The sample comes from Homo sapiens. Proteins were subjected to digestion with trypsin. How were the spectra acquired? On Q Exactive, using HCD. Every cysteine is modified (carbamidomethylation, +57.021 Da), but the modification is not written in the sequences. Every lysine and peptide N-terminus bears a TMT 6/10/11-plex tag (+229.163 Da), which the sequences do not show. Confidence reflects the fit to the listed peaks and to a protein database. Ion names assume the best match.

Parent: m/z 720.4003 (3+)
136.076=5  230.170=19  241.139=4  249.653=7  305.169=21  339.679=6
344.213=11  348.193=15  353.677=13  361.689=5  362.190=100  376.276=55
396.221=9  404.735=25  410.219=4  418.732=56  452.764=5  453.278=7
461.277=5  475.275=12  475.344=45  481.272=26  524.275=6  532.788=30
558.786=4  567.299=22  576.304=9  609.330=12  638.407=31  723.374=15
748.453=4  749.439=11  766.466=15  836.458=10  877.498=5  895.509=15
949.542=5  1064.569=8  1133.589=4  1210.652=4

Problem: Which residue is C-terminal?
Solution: That is lysine (K).

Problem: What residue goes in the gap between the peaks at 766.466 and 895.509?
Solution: Difference 129.043, in line with glutamate (E) (residue mass 129.043).

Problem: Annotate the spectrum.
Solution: 376.276 (y1 +K); 475.344 (y2 +V); 638.407 (y3 +Y); 766.466 (y4 +Q); 895.509 (y5 +E); 1210.652 (y8 +DSL); 344.213 (b1 +N); 481.272 (b2 +H); 241.139 (b2(2+)); 609.330 (b3 +Q); 305.169 (b3(2+)); 723.374 (b4 +N); 362.190 (b4(2+)); 836.458 (b5 +L); 418.732 (b5(2+)); 949.542 (b6 +L); 475.275 (b6(2+)); 1064.569 (b7 +D); 532.788 (b7(2+)); 576.304 (b8(2+) +S); 748.453 (y4-H2O); 749.439 (y4-NH3); 877.498 (y5-H2O); 353.677 (b4-NH3(2+)); 410.219 (b5-NH3(2+)); 524.275 (b7-NH3(2+)); 1133.589 (b8-H2O); 567.299 (b8-H2O(2+)); 453.278 (a2); 136.076 (imm(Y)); 230.170 (whole tag)

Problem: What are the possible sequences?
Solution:
* NHQNLLDSLEQYVK, 0.99

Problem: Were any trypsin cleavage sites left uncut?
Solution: None present.

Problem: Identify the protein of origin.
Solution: Ubiquitin carboxyl-terminal hydrolase 9X (USP9X, Q93008), residues 1746 to 1759.

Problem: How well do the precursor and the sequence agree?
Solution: Error +0.1 ppm vs. calculated m/z 720.4002.